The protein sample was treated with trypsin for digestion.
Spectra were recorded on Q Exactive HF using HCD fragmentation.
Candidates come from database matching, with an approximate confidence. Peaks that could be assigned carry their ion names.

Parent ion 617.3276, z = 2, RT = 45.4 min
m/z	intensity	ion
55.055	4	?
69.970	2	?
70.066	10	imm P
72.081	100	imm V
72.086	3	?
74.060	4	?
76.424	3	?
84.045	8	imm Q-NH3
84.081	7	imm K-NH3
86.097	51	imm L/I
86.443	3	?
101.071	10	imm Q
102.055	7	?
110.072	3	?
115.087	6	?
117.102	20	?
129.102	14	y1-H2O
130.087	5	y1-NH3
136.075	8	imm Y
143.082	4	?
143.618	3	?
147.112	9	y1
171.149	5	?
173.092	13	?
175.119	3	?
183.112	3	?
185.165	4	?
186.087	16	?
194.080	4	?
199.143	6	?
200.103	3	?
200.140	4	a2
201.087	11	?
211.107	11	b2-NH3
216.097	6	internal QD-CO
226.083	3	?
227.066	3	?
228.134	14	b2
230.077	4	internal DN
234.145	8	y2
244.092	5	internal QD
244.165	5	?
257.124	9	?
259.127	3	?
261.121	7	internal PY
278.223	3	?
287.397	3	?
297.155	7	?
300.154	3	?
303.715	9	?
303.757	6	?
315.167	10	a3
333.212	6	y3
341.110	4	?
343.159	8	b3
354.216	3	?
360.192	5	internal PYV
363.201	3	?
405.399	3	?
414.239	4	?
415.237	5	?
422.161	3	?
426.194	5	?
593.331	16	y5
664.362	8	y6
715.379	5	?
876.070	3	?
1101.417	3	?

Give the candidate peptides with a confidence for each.
VQDNLAPYVSK [secure, 99%]

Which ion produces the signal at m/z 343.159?
Peak m/z 343.159 -> b3: the first 3 residues (VQD), charge 1+.

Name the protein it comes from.
YtxH domain-containing protein (FTRO_0060130, A0A3F3H3V3), residues 51 to 61; it is shared, with other genes numbering 1.